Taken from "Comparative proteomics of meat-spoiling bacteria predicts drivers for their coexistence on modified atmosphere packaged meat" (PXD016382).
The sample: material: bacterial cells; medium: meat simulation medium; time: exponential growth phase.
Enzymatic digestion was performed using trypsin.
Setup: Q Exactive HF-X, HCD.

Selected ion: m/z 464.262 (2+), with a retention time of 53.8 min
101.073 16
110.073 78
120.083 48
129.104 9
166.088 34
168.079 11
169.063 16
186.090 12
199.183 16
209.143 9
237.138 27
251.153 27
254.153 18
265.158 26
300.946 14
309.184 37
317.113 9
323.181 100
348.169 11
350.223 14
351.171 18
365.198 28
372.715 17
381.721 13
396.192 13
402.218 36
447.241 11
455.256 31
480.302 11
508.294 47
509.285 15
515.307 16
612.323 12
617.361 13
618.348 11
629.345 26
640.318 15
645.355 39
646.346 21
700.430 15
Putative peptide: QGLNLHVF, secure, 99%
PTMs: none
Molecular formula: C43H66N12O11
Calculated monoisotopic mass: 926.4974 Da
Matched intensity: 74%
Specificity: one end was not made by the enzyme
Order not fixed by the main ion series: Q1-G2
Fragment matches: 101.073 = a1; 110.073 = immonium H; 120.083 = immonium F; 166.088 = y1; 168.079 = b2-H2O; 169.063 = b2-NH3; 186.090 = b2; 209.143 = int. HV-CO; 237.138 = int. HV; 251.153 = int. LH; 265.158 = y2; 323.181 = b6-H2O++; 350.223 = int. LHV; 365.198 = int. NLH; 372.715 = b7-H2O++; 381.721 = b7++; 396.192 = b4-NH3; 402.218 = y3; 455.256 = precursor-H2O++; 508.294 = b5-H2O; 515.307 = y4; 612.323 = y5-NH3; 629.345 = y5; 645.355 = b6-H2O